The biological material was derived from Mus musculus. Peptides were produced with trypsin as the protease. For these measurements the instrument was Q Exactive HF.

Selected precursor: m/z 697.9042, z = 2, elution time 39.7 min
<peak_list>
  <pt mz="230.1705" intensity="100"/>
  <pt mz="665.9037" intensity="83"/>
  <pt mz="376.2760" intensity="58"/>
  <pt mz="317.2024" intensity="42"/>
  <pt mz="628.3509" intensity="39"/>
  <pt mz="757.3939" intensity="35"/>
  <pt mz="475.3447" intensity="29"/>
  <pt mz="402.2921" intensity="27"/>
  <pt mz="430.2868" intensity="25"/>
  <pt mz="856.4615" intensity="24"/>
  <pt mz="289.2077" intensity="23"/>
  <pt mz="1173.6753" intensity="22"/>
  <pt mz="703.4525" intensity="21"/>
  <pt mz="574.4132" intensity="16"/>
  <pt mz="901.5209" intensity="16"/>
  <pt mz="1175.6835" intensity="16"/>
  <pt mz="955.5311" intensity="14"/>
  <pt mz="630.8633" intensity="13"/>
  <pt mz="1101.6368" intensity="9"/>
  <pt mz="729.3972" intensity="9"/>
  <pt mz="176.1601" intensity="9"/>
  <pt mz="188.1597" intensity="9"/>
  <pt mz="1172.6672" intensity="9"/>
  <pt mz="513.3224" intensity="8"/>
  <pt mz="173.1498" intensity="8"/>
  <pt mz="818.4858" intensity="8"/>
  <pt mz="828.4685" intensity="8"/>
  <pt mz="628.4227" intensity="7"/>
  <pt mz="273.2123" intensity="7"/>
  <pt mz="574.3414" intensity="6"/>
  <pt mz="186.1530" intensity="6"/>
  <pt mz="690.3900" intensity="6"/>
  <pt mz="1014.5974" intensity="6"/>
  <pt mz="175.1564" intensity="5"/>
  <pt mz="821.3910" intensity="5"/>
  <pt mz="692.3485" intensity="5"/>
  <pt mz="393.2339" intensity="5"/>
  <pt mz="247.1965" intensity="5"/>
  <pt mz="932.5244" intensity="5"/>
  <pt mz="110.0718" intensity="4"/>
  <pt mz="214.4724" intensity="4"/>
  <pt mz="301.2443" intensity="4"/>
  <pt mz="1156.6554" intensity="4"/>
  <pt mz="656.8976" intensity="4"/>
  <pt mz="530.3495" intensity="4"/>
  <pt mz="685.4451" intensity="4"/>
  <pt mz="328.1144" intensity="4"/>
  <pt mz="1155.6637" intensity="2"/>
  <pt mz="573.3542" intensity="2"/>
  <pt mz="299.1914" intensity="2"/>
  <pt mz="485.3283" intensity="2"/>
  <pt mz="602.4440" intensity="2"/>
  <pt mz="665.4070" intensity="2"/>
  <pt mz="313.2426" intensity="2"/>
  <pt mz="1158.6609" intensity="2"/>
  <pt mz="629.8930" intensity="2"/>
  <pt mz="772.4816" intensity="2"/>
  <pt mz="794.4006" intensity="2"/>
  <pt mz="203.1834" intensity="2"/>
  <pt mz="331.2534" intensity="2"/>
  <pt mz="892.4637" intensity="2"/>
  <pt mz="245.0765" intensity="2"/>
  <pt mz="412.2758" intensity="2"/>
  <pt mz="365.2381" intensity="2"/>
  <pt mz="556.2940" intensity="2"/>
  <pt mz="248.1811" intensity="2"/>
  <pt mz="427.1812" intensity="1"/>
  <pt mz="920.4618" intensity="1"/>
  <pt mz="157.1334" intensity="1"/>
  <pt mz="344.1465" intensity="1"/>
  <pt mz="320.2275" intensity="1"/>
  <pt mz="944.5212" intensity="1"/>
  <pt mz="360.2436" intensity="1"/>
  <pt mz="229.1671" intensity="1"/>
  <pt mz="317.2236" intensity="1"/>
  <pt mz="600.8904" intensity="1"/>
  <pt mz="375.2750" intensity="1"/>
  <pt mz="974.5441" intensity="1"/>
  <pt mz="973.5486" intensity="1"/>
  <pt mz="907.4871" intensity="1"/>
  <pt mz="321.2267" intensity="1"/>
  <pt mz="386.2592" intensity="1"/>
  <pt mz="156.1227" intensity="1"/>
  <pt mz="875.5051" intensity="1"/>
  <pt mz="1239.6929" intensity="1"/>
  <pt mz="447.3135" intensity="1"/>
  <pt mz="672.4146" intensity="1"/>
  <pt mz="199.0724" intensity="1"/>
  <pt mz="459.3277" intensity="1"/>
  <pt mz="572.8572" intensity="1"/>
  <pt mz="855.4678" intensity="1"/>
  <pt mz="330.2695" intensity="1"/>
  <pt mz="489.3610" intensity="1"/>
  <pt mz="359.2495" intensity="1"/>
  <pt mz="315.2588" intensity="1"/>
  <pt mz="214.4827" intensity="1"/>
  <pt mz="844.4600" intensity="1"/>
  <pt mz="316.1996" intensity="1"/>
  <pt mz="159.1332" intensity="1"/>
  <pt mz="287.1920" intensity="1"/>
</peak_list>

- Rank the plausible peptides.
  - [TMT6plex]-SLM[Oxidation]DEVVK[TMT6plex]	99%

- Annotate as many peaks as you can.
  cleaved tag at 230.1705, precursor-CH4SO++ at 665.9037, y1 at 376.2760, b1 at 317.2024, b4-CH4SO at 628.3509, b5-CH4SO at 757.3939, y2 at 475.3447, a2 at 402.2921, b2 at 430.2868, b6-CH4SO at 856.4615, a1 at 289.2077, y4 at 703.4525, y3 at 574.4132, y6-CH4SO at 901.5209, b7-CH4SO at 955.5311, b3-CH4SO at 513.3224, y5 at 818.4858, y7-CH4SO at 1014.5974, b5 at 821.3910, b4 at 692.3485, y4-H2O at 685.4451, a6 at 892.4637, b2-H2O at 412.2758, b6 at 920.4618, DEV internal at 344.1465, y1-NH3 at 359.2495